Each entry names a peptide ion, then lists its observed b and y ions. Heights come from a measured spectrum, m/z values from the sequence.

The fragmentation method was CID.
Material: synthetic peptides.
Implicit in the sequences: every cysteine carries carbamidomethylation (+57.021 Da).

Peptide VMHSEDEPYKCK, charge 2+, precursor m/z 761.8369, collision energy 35
231.116	3	b2
307.143	180	y2
350.142	59	b6 2+
368.175	201	b3
435.238	62	y3
455.207	40	b4
463.190	5	b8 2+
470.216	45	y7 2+
544.721	2	b9 2+
578.253	43	y9 2+
584.250	109	b5
598.302	79	y4
646.782	999	y10 2+
688.784	107	b11 2+
695.354	454	y5
699.277	388	b6
824.397	352	y6
828.319	369	b7
925.372	11	b8
939.424	217	y7
1068.467	141	y8
1088.435	132	b9
1155.499	373	y9
1216.530	172	b10
1292.558	67	y10
1376.561	22	b11
1423.598	4	y11

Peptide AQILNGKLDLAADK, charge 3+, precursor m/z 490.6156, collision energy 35
147.113	4	y1
167.092	2	y3 2+
200.103	199	b2
202.611	1	y4 2+
259.153	3	y5 2+
262.140	13	y2
313.187	64	b3
316.666	2	y6 2+
333.177	9	y3
363.219	3	b7 2+
373.208	9	y7 2+
404.214	22	y4
419.761	5	b8 2+
426.271	21	b4
437.256	6	y8 2+
465.766	28	y9 2+
477.274	12	b9 2+
517.298	21	y5
522.788	66	y10 2+
533.816	3	b10 2+
540.314	4	b5
569.335	7	b11 2+
579.330	296	y11 2+
597.336	2	b6
604.854	47	b12 2+
632.325	18	y6
635.872	999	y12 2+
662.367	9	b13 2+
699.901	22	y13 2+
725.430	7	b7
745.409	16	y7
838.515	2	b8
873.504	1	y8
930.525	1	y9
953.541	2	b9
1044.568	2	y10
1066.625	1	b10
1137.663	1	b11

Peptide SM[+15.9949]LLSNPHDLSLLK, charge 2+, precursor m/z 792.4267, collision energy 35
235.075	75	b2
260.197	27	y2
348.159	314	b3
373.281	36	y3
413.245	31	y7 2+
460.313	142	y4
461.243	163	b4
461.771	163	y8 2+
506.232	16	b9 2+
548.275	58	b5
562.309	86	y10 2+
573.397	226	y5
606.290	99	b11 2+
618.851	81	y11 2+
662.318	80	b6
675.393	268	y12 2+
688.424	113	y6
719.374	29	b13 2+
759.371	21	b7
825.483	96	y7
896.429	41	b8
922.536	999	y8
1011.456	147	b9
1036.579	399	y9
1123.611	818	y10
1124.541	330	b10
1211.573	64	b11
1236.695	304	y11
1324.657	80	b12
1349.779	140	y12
1437.741	152	b13

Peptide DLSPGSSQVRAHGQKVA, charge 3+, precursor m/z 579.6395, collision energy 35
189.123	6	y2
223.142	1	y4 2+
229.118	102	b2
316.150	115	b3
317.218	17	y3
320.182	1	y6 2+
413.203	5	b4
445.277	26	y4
470.225	7	b5
483.286	14	y9 2+
502.298	17	y5
514.262	11	b10 2+
547.315	34	y10 2+
549.781	107	b11 2+
557.257	39	b6
590.831	24	y11 2+
618.310	13	b12 2+
634.347	36	y12 2+
639.357	5	y6
644.289	5	b7
662.858	50	y13 2+
710.394	21	y7
710.850	21	b14 2+
711.384	999	y14 2+
754.900	841	y15 2+
772.347	10	b8
774.898	33	b15 2+
811.442	3	y16 2+
824.432	9	b16 2+
866.495	2	y8
871.416	2	b9
965.564	1	y9
1027.517	1	b10
1093.623	1	y10
1098.554	1	b11
1180.655	1	y11
1235.613	1	b12

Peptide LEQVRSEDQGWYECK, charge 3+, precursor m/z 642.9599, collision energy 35
243.134	101	b2
300.128	16	y4 2+
307.143	63	y2
313.685	9	b5 2+
357.201	13	b6 2+
371.193	51	b3
393.168	14	y5 2+
421.679	22	y6 2+
421.722	22	b7 2+
436.186	52	y3
470.261	43	b4
479.235	79	b8 2+
485.708	39	y7 2+
543.221	146	y8 2+
543.265	146	b9 2+
571.775	81	b10 2+
599.249	390	y4
626.362	83	b5
651.259	9	y10 2+
664.815	144	b11 2+
713.394	11	b6
729.309	146	y11 2+
746.347	55	b12 2+
778.844	215	y12 2+
785.329	118	y5
810.868	66	b13 2+
842.350	999	y6
842.437	999	b7
842.873	999	y13 2+
890.883	47	b14 2+
907.394	128	y14 2+
957.464	45	b8
970.409	38	y7
1085.436	43	y8
1085.522	43	b9
1142.544	24	b10
1301.510	8	y10
1328.623	16	b11
1620.729	1	b13

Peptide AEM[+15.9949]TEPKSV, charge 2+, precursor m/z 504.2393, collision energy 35
201.087	116	b2
205.118	135	y2
280.158	5	y5 2+
333.213	21	y3
348.122	228	b3
402.184	38	b7 2+
404.199	757	y7 2+
430.266	999	y4
449.170	86	b4
468.721	105	y8 2+
559.309	96	y5
578.213	436	b5
660.356	327	y6
675.265	17	b6
803.360	102	b7
807.392	359	y7
890.392	87	b8

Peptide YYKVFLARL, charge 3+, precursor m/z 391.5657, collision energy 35
132.102	8	y1
180.124	8	y3 2+
228.118	10	b3 2+
236.666	102	y4 2+
277.652	10	b4 2+
288.203	36	y2
327.134	71	b2
359.240	670	y3
407.729	90	b6 2+
423.782	618	y7 2+
443.247	9	b7 2+
455.229	23	b3
472.324	438	y4
505.313	999	y8 2+
521.298	30	b8 2+
554.297	69	b4
619.393	88	y5
701.366	80	b5
718.461	74	y6
814.450	4	b6
846.556	1	y7
885.487	1	b7

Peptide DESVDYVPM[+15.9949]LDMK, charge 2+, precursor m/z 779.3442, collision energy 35
245.077	16	b2
278.153	16	y2
332.109	18	b3
375.680	2	y6 2+
393.180	28	y3
425.214	1	y7 2+
431.177	23	b4
506.264	17	y4
546.204	90	b5
564.259	16	y9 2+
613.793	9	y10 2+
653.300	10	y5
657.309	57	y11 2+
709.268	101	b6
721.831	5	y12 2+
750.352	999	y6
808.336	263	b7
849.421	251	y7
905.389	6	b8
1012.484	132	y8
1052.424	15	b9
1127.511	322	y9
1165.508	33	b10
1226.580	40	y10
1280.535	28	b11
1313.612	29	y11
1411.576	16	b12

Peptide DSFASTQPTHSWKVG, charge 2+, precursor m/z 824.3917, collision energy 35
303.203	45	y3
350.135	50	b3
421.172	82	b4
456.240	5	y8 2+
489.282	34	y4
508.204	37	b5
520.270	21	y9 2+
576.314	82	y5
580.254	10	b11 2+
609.251	57	b6
614.309	55	y11 2+
649.828	57	y12 2+
673.294	24	b12 2+
713.373	94	y6
723.362	109	y13 2+
737.310	300	b7
737.341	300	b13 2+
766.878	147	y14 2+
786.876	999	b14 2+
814.421	59	y7
834.363	4	b8
911.473	462	y8
935.411	17	b9
1039.532	32	y9
1072.469	92	b10
1140.580	97	y10
1159.501	81	b11
1227.612	126	y11
1298.649	32	y12
1345.581	235	b12
1445.717	4	y13
1473.676	17	b13
1532.749	1	y14

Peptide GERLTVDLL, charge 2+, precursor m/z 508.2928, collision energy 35
187.071	13	b2
228.632	2	b4 2+
245.186	72	y2
279.156	16	b5 2+
343.172	29	b3
360.213	51	y3
386.203	40	b7 2+
415.261	8	y7 2+
442.745	999	b8 2+
456.257	28	b4
459.281	33	y4
479.782	20	y8 2+
557.304	63	b5
560.329	12	y5
656.373	172	b6
673.413	16	y6
771.400	163	b7
829.514	8	y7
884.484	246	b8
958.557	1	y8

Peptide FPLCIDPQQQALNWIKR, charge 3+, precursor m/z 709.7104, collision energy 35
245.128	30	b2
303.214	21	y2
358.213	44	b3
415.256	25	y6 2+
416.298	71	y3
450.774	16	y7 2+
514.804	30	y8 2+
518.243	42	b4
578.833	31	y9 2+
602.377	61	y4
631.327	85	b5
691.389	999	y11 2+
716.420	69	y5
746.354	279	b6
748.902	120	y12 2+
805.444	251	y13 2+
829.504	106	y6
843.407	18	b7
885.459	403	y14 2+
900.541	116	y7
942.001	399	y15 2+
971.466	91	b8
977.006	14	b16 2+
990.528	67	y16 2+
1028.600	68	y8
1099.524	25	b9
1156.659	29	y9
1227.583	5	b10
1298.620	9	b11
1381.770	15	y11
1411.704	4	b12
1525.747	2	b13
1824.910	1	b15

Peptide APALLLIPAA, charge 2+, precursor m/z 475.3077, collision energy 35
161.092	9	y2
169.097	82	b2
240.134	6	b3
258.145	845	y3
353.218	14	b4
371.229	164	y4
466.302	234	b5
484.313	32	y5
579.386	140	b6
597.397	20	y6
692.471	999	b7
781.518	2	y8
789.523	11	b8
860.560	59	b9

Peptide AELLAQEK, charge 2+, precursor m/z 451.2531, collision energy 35
147.113	57	y1
201.087	414	b2
238.129	12	y4 2+
276.155	71	y2
314.171	227	b3
351.213	90	y6 2+
404.214	109	y3
415.735	64	y7 2+
427.255	244	b4
475.251	382	y4
498.292	59	b5
588.335	484	y5
626.351	34	b6
701.419	999	y6
755.393	47	b7
830.462	8	y7